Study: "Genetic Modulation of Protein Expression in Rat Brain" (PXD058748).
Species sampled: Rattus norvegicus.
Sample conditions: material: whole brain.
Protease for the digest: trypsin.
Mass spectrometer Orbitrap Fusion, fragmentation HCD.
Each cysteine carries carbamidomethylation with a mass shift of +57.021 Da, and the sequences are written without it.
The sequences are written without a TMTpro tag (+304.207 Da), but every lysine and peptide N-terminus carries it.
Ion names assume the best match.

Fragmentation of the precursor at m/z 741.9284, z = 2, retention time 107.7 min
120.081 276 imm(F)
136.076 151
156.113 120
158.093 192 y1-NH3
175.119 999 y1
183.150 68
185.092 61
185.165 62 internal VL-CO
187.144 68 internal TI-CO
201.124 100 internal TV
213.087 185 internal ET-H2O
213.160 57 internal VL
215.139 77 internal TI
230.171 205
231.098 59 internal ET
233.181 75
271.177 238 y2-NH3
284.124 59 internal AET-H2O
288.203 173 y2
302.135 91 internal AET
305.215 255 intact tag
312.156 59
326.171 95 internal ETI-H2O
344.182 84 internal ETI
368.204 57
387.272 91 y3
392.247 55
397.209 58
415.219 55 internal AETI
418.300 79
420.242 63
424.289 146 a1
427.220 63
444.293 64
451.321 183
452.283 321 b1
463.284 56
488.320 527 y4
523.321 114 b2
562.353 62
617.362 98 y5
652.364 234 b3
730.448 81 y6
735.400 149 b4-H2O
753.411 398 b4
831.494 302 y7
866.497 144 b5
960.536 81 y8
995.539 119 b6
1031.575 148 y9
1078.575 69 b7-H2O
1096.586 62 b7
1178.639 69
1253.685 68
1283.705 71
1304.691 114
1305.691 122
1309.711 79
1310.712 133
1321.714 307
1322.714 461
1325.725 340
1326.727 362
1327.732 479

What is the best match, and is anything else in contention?
- FAETIETVLR [0.99]